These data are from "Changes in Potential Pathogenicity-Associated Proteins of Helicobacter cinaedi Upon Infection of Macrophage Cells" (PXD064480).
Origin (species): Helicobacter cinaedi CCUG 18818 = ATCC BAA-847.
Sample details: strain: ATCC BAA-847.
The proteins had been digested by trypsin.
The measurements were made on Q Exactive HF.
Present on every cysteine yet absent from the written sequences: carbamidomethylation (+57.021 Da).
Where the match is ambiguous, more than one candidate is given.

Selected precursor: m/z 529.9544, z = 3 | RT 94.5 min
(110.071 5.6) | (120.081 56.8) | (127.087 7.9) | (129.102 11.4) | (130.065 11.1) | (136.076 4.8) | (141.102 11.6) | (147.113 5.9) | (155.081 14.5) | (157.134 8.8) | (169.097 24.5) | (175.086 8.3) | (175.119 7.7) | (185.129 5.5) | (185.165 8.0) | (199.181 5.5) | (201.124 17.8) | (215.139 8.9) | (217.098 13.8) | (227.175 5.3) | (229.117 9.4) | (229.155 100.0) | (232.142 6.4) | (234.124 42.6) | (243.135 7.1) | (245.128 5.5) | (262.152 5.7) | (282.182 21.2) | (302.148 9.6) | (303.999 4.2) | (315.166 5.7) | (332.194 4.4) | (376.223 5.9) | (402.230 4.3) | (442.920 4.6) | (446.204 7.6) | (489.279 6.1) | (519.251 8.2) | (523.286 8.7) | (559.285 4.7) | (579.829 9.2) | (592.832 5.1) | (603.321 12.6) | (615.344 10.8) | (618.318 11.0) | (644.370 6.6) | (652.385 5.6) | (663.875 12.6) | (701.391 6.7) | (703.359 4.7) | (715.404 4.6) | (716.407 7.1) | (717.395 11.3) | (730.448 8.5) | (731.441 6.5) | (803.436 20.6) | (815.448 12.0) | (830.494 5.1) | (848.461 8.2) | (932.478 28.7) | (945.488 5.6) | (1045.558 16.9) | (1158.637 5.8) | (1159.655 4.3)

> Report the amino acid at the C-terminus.
Arginine, written R.

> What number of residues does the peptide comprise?
14 residues.

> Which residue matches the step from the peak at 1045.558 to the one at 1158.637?
Gap of 113.079 observed, consistent with residue mass 113.084 for leucine or isoleucine (L/I).

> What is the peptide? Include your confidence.
NFPALLESINKEGR
Estimated probability: 99%

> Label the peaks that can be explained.
120.081 is immonium F, 175.119 is y1, 232.142 is y2, 234.124 is a2, 282.182 is internal-PAL, 315.166 is internal-SIN, 442.920 is y12+++, 489.279 is y4, 523.286 is y9++, 579.829 is y10++, 603.321 is y5, 615.344 is y11++, 663.875 is y12++, 716.407 is y6, 803.436 is y7, 932.478 is y8, 1045.558 is y9, 1158.637 is y10